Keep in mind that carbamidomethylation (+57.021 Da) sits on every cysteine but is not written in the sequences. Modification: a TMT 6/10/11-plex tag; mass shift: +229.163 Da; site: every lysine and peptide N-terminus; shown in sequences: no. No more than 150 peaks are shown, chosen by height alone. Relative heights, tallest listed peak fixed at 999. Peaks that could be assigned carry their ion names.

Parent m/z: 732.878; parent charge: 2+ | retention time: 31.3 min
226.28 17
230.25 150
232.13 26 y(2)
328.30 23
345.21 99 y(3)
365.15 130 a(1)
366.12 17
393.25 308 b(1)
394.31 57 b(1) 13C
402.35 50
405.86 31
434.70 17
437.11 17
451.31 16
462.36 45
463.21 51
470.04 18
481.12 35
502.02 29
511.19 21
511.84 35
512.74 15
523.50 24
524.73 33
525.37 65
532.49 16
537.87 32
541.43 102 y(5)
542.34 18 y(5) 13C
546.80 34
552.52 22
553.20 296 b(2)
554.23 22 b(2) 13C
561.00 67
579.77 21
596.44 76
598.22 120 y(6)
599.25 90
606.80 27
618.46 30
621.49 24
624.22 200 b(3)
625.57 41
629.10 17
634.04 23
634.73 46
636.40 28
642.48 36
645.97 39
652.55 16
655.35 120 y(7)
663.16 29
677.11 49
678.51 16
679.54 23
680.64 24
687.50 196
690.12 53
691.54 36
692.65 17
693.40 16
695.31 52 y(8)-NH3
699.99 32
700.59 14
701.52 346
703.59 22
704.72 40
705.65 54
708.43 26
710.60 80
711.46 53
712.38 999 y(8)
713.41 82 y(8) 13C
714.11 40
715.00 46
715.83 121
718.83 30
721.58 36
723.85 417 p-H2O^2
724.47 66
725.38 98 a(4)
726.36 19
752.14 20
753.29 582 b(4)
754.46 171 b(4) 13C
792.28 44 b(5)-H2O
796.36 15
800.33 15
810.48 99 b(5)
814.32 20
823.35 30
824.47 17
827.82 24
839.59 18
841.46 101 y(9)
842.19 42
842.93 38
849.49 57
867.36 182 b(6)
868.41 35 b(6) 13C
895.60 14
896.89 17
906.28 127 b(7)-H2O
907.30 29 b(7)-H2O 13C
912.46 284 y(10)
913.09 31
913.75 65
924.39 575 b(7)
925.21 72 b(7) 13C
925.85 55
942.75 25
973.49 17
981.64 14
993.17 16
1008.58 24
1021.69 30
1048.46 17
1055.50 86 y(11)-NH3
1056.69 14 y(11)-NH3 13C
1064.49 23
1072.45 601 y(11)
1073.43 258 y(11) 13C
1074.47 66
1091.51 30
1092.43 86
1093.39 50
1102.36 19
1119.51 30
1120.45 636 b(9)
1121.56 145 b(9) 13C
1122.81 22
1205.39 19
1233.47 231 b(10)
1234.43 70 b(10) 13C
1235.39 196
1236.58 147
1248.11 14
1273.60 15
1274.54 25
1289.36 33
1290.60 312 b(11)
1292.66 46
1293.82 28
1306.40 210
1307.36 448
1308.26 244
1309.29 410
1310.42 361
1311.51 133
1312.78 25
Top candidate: YCAEGGGPVLGR (99%)
Mods: only the fixed ones
Formula: C60[13C]4H102N17[15N]O19S
Theoretical neutral mass: 1463.7394 Da
Bond coverage: 10 of 11
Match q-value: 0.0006
Observed mass: 1463.741 Da

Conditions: Species listed for the study: Homo sapiens and Mus musculus. Experimental condition: material: hippocampus; tmt channels: Ubqln2 knockout and wild type littermates mixed; method: TMT10-plex SPS-MS3, Orbitrap Fusion; fraction: 2. The sample was digested using trypsin. Spectra were acquired by CID fragmentation. Expect fragment mass errors of up to 0.5 m/z.